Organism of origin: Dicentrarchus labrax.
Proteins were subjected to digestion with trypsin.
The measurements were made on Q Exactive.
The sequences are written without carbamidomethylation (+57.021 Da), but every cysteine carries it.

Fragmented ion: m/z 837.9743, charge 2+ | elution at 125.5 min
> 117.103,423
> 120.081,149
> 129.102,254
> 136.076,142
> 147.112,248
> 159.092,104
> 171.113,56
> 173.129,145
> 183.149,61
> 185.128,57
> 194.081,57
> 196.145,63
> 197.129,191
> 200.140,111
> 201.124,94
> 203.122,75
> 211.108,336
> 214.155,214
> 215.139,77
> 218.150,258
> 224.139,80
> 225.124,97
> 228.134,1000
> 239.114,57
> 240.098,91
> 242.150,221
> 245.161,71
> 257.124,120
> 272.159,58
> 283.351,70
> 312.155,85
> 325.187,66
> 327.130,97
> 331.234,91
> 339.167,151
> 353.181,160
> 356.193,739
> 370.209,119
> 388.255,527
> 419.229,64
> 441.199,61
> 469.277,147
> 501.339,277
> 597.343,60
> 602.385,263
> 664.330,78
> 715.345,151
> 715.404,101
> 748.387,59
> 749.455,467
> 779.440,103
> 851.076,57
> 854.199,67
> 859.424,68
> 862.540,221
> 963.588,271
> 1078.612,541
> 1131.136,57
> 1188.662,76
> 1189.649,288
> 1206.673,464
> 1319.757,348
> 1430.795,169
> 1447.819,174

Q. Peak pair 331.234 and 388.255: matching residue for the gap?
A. They sit 57.021 apart, and that matches glycine (G) (residue mass 57.021).

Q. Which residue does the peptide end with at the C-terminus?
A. Lysine (K)

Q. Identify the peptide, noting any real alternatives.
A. VQQLQDTIFTLGLAK
Confidence: 99%
Close rivals: -

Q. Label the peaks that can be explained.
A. 228.134 = b2; 356.193 = b3; 1078.612 = y10; 388.255 = y4; 749.455 = y7; 1206.673 = y11; 1319.757 = y12; 211.108 = b2-NH3; 1189.649 = y11-NH3; 501.339 = y5; 963.588 = y9; 602.385 = y6; 218.150 = y2; 129.102 = y1-H2O; 147.112 = y1; 242.150 = internal QL; 862.540 = y8; 214.155 = internal QL-CO; 197.129 = internal TI-H2O; 1447.819 = y13; 1430.795 = y13-NH3; 339.167 = b3-NH3; 120.081 = F immonium; 469.277 = b4; 257.124 = internal QQ; 370.209 = internal QQL; 200.140 = a2; 779.440 = y14-H2O++; 715.404 = y13-H2O++; 201.124 = y2-NH3; 331.234 = y3; 215.139 = internal TI; 1188.662 = y11-H2O; 419.229 = internal FTLG; 272.159 = internal TLG; 185.128 = internal LA; 171.113 = internal LG

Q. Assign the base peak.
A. m/z 228.134 is b2: the first 2 residues (VQ), charge 1+.

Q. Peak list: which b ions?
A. b2, b3 and b4.

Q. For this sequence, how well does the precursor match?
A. By calculation the m/z is 837.9749, which means an error of -0.7 ppm.